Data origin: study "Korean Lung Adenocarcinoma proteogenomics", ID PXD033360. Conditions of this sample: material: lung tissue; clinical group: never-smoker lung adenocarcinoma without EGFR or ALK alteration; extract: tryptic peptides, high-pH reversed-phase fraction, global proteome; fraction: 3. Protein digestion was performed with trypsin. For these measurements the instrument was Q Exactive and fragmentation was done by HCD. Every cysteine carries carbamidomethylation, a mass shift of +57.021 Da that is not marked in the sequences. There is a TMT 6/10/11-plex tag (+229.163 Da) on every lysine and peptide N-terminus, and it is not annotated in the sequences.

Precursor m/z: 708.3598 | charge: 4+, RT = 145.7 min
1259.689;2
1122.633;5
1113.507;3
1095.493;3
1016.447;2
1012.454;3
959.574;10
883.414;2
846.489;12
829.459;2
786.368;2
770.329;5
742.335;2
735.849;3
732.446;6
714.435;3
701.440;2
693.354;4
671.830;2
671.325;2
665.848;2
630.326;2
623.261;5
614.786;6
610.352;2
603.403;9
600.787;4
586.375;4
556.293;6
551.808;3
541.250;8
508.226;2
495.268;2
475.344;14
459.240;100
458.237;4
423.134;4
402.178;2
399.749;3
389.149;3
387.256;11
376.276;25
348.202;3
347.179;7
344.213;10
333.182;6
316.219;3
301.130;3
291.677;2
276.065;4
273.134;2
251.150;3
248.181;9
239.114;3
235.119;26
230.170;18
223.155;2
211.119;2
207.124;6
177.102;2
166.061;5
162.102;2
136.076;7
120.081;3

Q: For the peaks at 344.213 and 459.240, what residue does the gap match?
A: Observed 115.027, residue mass 115.027, matched to aspartate (D).

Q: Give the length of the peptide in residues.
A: Length: 19 residues.

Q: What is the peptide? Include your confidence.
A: NDPHLCDFIETHYLNEQVK, 99%

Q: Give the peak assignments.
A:
459.240	b2
235.119	int(PH)
376.276	y1
230.170	whole tag
475.344	y2
846.489	y5
344.213	b1
959.574	y6
603.403	y3
541.250	b7++
347.179	b4++
136.076	imm Y
556.293	b3
732.446	y4
207.124	int(PH-CO)
614.786	b8++
1122.633	y7
770.329	int(PHLCDF)
623.261	int(PHLCD)
693.354	b4
276.065	int(CD)
423.134	int(CDF)
586.375	y3-NH3
735.849	b10++
714.435	y4-H2O
348.202	int(PHL)
120.081	imm F
389.149	int(LCD)
239.114	int(TH)
316.219	a1
251.150	int(HL)
301.130	int(HY)
223.155	int(HL-CO)
829.459	y5-NH3
671.830	b9++ isotope
671.325	b9++
273.134	int(HY-CO)
402.178	int(THY)
1259.689	y8
211.119	int(TH-CO)
786.368	b11++

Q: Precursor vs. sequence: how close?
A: Calc. m/z 708.3613, error -2.1 ppm.

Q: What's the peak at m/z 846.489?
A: The identity of the m/z 846.489 peak is y5: the last 5 residues (NEQVK), charge 1+.